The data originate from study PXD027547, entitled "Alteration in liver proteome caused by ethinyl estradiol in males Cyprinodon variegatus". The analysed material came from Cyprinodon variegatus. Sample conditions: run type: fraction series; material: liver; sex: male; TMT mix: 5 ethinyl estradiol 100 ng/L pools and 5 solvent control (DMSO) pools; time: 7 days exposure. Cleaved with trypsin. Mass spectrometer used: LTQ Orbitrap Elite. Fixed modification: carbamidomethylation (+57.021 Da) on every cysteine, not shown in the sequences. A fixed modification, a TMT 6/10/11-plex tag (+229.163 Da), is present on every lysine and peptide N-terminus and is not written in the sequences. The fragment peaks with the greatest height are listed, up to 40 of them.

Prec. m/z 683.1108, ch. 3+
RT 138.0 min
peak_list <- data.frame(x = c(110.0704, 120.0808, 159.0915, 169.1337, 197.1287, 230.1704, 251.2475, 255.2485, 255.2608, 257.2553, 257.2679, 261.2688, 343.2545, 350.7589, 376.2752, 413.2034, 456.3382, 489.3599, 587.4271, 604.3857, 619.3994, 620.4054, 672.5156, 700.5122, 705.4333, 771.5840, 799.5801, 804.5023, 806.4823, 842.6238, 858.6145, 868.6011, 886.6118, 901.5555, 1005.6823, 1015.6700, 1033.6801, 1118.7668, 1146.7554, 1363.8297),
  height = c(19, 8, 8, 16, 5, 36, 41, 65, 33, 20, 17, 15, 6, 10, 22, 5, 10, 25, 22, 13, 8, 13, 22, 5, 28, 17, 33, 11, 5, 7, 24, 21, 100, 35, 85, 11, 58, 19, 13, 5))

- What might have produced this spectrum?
  KIVSFIPVTDLK, firm

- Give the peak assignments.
  imm F 120.0808, PV-CO internal 169.1337, PV internal 197.1287, whole tag 230.1704, b2++ 350.7589, y1 376.2752, PVTD internal 413.2034, y2 489.3599, b1 587.4271, y3 604.3857, a2 672.5156, b2 700.5122, y4 705.4333, a3 771.5840, b3 799.5801, y5 804.5023, a4 858.6145, b4-H2O 868.6011, b4 886.6118, y6 901.5555, a5 1005.6823, b5-H2O 1015.6700, b5 1033.6801, a6 1118.7668, b6 1146.7554

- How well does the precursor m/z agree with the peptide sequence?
  Error in ppm: +2.2 (calculated m/z 683.1093).

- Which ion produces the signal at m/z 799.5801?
  The m/z 799.5801 peak is b3, meaning the first 3 residues (KIV), charge 1+.